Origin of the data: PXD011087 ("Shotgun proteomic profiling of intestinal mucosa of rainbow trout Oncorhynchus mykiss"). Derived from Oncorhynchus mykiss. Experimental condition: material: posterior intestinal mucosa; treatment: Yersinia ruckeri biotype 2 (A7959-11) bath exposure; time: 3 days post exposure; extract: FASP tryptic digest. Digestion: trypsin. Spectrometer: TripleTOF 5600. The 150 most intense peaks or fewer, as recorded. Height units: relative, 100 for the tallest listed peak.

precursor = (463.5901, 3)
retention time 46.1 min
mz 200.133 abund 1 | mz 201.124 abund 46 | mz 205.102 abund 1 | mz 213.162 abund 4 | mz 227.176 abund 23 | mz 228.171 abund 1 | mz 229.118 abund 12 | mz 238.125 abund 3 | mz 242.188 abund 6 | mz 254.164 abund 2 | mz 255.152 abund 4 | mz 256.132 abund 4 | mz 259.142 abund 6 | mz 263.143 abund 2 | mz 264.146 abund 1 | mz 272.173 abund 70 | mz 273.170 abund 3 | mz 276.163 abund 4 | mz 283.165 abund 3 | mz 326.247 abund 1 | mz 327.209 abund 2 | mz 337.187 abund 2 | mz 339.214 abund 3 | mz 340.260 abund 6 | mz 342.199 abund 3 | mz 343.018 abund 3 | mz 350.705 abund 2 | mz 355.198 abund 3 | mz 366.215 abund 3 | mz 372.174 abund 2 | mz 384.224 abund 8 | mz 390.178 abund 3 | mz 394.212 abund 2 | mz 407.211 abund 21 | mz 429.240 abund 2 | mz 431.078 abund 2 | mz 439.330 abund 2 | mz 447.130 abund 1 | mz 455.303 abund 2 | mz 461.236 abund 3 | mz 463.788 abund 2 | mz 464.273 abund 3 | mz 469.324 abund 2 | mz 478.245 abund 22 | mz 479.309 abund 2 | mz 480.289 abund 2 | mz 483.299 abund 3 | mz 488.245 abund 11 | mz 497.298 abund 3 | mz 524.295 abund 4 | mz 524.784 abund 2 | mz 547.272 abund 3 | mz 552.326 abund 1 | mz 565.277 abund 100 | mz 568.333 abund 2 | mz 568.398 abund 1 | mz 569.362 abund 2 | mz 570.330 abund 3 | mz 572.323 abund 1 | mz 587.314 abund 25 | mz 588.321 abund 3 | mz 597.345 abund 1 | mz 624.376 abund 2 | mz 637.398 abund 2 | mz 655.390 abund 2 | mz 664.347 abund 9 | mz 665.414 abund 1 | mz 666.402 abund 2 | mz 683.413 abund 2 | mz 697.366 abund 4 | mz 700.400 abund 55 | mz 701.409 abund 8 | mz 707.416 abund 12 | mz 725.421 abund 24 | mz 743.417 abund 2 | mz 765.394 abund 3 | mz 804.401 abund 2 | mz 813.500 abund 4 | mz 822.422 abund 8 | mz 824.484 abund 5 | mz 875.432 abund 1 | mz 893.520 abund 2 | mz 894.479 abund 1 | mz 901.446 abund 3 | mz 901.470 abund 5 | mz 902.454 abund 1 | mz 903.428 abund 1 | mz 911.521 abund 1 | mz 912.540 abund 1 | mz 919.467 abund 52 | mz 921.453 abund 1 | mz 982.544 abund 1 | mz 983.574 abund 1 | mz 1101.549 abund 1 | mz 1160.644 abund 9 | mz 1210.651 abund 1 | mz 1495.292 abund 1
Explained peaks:
* 276.163 = y2 +TR
* 407.211 = y3 +M
* 478.245 = y4 +A
* 565.277 = y5 +S
* 664.347 = y6 +V
* 765.394 = y7 +T
* 822.422 = y8 +G
* 919.467 = y9 +P
* 524.295 = y10++ +K
* 1160.644 = y11 +L
* 229.118 = b2 +DL
* 342.199 = b3 +L
* 624.376 = b6 +KPG
* 725.421 = b7 +T
* 824.484 = b8 +V
* 911.521 = b9 +S
* 982.544 = b10 +A
* 259.142 = y2-NH3
* 390.178 = y3-NH3
* 547.272 = y5-H2O
* 804.401 = y8-H2O
* 901.446 = y9-H2O
* 572.323 = y11-NH3++
* 707.416 = b7-H2O
* 893.520 = b9-H2O
* 894.479 = b9-NH3
* 201.124 = a2
* 227.176 = int(LL)
* 242.188 = int(LK)
* 355.198 = int(PGTV)
* 384.224 = int(KPGT)
* 902.454 = y9-H2O M+1
Best match: DLLKPGTVSAMTR [99%]
Molecular formula: C59H105N17O19S
Precursor mass error: -0.6 ppm
Backbone bonds with an ion: 10 of 12
Measured neutral mass: 1387.748 Da
Stretches of unproven order: D1-L2, T12-R13